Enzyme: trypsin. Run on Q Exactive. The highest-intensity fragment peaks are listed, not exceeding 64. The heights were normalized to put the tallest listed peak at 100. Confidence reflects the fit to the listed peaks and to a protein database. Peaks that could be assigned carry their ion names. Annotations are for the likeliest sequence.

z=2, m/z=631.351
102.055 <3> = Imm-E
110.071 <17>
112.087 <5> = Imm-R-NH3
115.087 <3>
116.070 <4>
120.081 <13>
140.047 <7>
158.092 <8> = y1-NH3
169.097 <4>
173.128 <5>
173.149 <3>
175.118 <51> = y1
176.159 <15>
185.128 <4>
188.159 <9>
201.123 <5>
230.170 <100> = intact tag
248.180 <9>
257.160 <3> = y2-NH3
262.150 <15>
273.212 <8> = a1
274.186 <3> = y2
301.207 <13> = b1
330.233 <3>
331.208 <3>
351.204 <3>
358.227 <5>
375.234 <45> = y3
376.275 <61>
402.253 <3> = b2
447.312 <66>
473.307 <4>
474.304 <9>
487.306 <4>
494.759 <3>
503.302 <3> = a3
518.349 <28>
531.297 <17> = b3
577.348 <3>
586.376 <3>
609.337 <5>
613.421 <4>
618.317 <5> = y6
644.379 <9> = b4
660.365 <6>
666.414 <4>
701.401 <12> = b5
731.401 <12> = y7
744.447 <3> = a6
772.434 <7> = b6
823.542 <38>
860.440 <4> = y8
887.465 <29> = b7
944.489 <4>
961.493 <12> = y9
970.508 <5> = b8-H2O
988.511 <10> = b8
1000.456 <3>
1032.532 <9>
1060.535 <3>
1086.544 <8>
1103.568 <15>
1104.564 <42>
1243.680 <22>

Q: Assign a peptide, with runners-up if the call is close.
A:
- [TMT6plex]-ATELGADTVR	99%

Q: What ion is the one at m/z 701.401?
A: The annotation at m/z 701.401 is b5, which stands for the first 5 residues (ATELG), charge 1+.

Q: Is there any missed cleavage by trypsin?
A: None present.